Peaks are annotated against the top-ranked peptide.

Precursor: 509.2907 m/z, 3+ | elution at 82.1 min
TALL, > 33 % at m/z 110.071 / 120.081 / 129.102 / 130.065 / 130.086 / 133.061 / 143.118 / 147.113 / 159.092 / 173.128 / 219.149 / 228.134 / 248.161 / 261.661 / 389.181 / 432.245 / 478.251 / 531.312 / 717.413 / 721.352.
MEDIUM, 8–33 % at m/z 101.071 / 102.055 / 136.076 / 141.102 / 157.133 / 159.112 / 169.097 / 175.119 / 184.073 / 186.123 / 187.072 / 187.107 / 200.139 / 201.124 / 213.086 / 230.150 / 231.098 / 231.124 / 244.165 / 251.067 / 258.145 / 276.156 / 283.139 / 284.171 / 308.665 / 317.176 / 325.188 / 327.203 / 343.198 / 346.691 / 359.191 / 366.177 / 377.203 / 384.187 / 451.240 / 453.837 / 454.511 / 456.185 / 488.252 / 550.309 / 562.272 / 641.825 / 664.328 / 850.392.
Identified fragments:
m/z 102.055: Imm-E
m/z 129.102: y1-H2O+
m/z 130.086: y1-NH3+
m/z 143.118: a1+
m/z 147.113: y1+
m/z 200.139: a2+
m/z 228.134: b2+
m/z 258.145: y2-H2O+
m/z 276.156: y2+
m/z 283.139: internal PAN
m/z 325.188: internal GVPA
m/z 327.203: b3+
m/z 343.198: internal SVVG
m/z 384.187: internal PANT
m/z 432.245: y4+
m/z 531.312: y5+
m/z 717.413: y7+
Sequences that fit:
  [+57.0215]-LGVPANTVSVVGVEK	75%
  other	25%
Neutral mass: 1524.850 Da

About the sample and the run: The sample is from Chlorella vulgaris. The sample: material: whole cells; treatment: spark discharge; extract: pellet; time: directly processed. Cleavage enzyme: trypsin. Fragmentation by HCD; spectra measured on Q Exactive.